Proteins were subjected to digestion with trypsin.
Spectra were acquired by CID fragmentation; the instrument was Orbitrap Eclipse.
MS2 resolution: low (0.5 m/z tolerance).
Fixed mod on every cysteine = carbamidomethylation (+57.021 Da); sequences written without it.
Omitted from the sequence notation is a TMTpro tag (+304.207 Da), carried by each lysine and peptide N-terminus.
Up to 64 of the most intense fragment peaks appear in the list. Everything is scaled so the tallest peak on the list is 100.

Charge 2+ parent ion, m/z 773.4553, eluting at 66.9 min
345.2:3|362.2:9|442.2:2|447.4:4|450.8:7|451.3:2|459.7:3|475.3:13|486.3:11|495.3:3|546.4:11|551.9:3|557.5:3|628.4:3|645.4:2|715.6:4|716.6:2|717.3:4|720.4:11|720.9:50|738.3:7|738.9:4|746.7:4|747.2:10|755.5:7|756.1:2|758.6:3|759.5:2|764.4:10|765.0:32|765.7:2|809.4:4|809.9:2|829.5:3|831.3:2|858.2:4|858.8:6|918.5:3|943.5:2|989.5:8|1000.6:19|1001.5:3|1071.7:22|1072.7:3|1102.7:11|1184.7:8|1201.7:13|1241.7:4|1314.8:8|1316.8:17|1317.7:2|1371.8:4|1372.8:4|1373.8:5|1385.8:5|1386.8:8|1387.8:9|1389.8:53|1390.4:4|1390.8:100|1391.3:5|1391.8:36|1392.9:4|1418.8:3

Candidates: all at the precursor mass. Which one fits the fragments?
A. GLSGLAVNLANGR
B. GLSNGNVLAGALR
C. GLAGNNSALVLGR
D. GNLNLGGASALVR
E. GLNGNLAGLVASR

Answer: C

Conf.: firm, 99%
Peaks accounted for: [(345.2, "y(3)"), (362.2, "b(1)"), (447.4, "a(2)"), (475.3, "b(2)"), (546.4, "b(3)"), (557.5, "y(5)"), (628.4, "y(6)"), (715.6, "y(7)"), (716.6, "y(7) isotope"), (717.3, "b(5)"), (764.4, "precursor-H2O++"), (829.5, "y(8)"), (831.3, "b(6)"), (918.5, "b(7)"), (943.5, "y(9)"), (989.5, "b(8)"), (1000.6, "y(10)"), (1001.5, "y(10) isotope"), (1071.7, "y(11)"), (1072.7, "y(11) isotope"), (1102.7, "b(9)"), (1201.7, "b(10)"), (1314.8, "b(11)"), (1371.8, "b(12)"), (1372.8, "b(12) isotope")]